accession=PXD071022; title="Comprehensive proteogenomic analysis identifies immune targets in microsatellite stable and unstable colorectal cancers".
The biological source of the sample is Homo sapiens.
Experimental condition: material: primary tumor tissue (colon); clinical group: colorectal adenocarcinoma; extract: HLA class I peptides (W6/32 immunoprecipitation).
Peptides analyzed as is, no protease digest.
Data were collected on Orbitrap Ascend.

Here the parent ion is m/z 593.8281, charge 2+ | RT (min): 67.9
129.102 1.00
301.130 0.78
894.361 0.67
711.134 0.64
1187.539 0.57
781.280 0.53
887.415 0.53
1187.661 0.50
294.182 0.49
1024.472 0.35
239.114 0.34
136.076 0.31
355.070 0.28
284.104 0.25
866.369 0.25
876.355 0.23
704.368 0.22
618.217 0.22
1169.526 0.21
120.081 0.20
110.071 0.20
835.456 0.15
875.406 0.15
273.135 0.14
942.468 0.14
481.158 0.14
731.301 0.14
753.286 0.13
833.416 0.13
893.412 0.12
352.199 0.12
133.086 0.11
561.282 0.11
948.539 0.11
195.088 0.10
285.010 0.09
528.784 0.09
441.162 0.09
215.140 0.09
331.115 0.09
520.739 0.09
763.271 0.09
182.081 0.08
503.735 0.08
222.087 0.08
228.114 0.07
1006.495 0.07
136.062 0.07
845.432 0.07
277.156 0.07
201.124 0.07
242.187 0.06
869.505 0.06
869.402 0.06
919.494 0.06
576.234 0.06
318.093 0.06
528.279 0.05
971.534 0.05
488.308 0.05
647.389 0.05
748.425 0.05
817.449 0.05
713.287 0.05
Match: THISPYKDLL, probability 90%
Molecular formula: C55H87N13O16
Theoretical neutral mass: 1185.6394 Da
Backbone bonds with an ion: 6 of 9
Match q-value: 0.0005
Protein's organism: Homo sapiens
Labelled peaks:
- H immonium, 110.071
- Y immonium, 136.076
- b2, 239.114
- b3, 352.199
- y4, 488.308
- b9^2+, 528.279
- y6, 748.425
- y7-H2O, 817.449
- y7, 835.456
- b8, 942.468
- y8, 948.539
Apparently also in the isolation window: YHSDDYIKF/2 at m/z 594.27, with y2 294.182, b2 301.130, b5 618.217, b6 781.280, y7 887.415, b7 894.361, y8 1024.472